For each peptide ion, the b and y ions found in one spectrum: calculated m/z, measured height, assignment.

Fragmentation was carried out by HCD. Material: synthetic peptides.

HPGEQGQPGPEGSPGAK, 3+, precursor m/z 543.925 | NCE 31
147.113 : 44 y1+; 235.119 : 130 b2+;
275.124 : 51 b5++; 303.635 : 159 b6++;
367.664 : 103 b7++; 371.690 : 441 y8++;
372.224 : 112 y4+; 421.183 : 53 b4+;
448.727 : 999 y10++; 516.278 : 167 y6+;
549.242 : 171 b5+; 606.263 : 182 b6+;
645.320 : 74 y7+; 734.322 : 639 b7+;
742.373 : 477 y8+; 799.394 : 260 y9+;
896.447 : 404 y10+

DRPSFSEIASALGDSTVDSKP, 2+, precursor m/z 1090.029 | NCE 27
244.166 : 152 y2+; 272.135 : 170 b2+;
331.198 : 307 y3+; 446.225 : 108 y4+;
723.847 : 115 b14++; 733.373 : 88 y7+;
767.363 : 64 b15++; 819.363 : 178 b7+;
905.421 : 105 y9+; 932.447 : 365 b8+;
1003.484 : 377 b9+; 1032.498 : 999 b20++;
1032.516 : 999 y20++; 1090.516 : 695 b10+;
1161.553 : 433 b11+; 1274.638 : 674 b12+;
1331.659 : 178 b13+; 1360.695 : 85 y14+;
1446.686 : 552 b14+; 1533.718 : 151 b15+;
1733.834 : 481 b17+; 1848.861 : 810 b18+;
1935.893 : 366 b19+

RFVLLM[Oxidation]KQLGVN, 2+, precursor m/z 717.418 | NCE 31
133.061 : 297 y1+; 232.129 : 170 y2+;
289.151 : 79 y3+; 304.177 : 79 b2+;
402.235 : 240 y4+; 403.245 : 464 b3+;
516.329 : 579 b4+; 516.805 : 485 b8++;
530.293 : 119 y5+; 573.347 : 483 b9++;
601.858 : 228 b10++; 629.413 : 999 b5+;
651.392 : 726 b11++; 658.388 : 95 y6+;
776.449 : 765 b6+; 805.424 : 59 y7+;
904.544 : 397 b7+; 918.508 : 56 y8+;
1031.592 : 35 y9+; 1032.602 : 374 b8+;
1145.686 : 122 b9+; 1202.708 : 55 b10+

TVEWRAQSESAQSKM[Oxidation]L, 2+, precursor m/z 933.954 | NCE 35
201.123 : 533 b2+; 279.137 : 804 y2+;
330.166 : 261 b3+; 407.232 : 418 y3+;
494.264 : 345 y4+; 672.346 : 572 b5+;
730.842 : 110 b13++; 743.383 : 190 b6+;
868.407 : 115 b15++; 871.442 : 542 b7+;
958.474 : 205 b8+; 1087.517 : 659 b9+;
1174.549 : 395 b10+; 1245.586 : 973 b11+;
1373.644 : 999 b12+; 1460.676 : 595 b13+;
1588.771 : 519 b14+

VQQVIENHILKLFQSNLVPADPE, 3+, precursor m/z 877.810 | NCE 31
148.060 : 24 y1+; 228.134 : 138 b2+;
245.113 : 999 y2+; 356.193 : 129 b3+;
360.140 : 160 y3+; 431.177 : 6 y4+;
455.261 : 73 b4+; 528.230 : 354 y5+;
531.291 : 3 b9++; 568.345 : 21 b5+;
627.298 : 13 y6+; 651.880 : 7 b11++;
697.388 : 15 b6+; 708.422 : 13 b12++;
781.956 : 10 b13++; 811.431 : 8 b7+;
845.986 : 9 b14++; 889.502 : 18 b15++;
946.523 : 54 b16++; 948.490 : 54 b8+;
1003.065 : 67 b17++; 1052.599 : 49 b18++;
1061.574 : 64 b9+; 1174.658 : 106 b10+;
1194.158 : 7 b21++; 1302.753 : 26 b11+;
1562.905 : 18 b13+; 1690.964 : 10 b14+;
1777.996 : 5 b15+